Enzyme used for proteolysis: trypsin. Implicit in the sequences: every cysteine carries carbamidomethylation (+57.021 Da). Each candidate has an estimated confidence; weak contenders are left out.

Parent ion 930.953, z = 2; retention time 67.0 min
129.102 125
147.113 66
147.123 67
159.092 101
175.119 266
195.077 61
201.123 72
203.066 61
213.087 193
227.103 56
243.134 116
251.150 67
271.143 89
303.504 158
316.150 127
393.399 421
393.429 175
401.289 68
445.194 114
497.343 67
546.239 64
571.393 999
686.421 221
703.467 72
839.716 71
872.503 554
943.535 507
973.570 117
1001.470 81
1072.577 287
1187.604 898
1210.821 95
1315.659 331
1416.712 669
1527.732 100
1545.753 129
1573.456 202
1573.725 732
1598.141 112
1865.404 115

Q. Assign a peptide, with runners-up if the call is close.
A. SDIETQDEAWDGLLIR, 99%

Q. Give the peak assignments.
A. y1 +R 175.12, y3 +LI 401.29, y5 +GL 571.39, y6 +D 686.42, y7 +W 872.50, y8 +A 943.54, y9 +E 1072.58, y10 +D 1187.60, y11 +Q 1315.66, y12 +T 1416.71, y13 +E 1545.75, b2 +SD 203.07, b3 +I 316.15, b4 +E 445.19, b5 +T 546.24, y4-NH3 497.34, y13-H2O 1527.73, internal IE 243.13, immonium W 159.09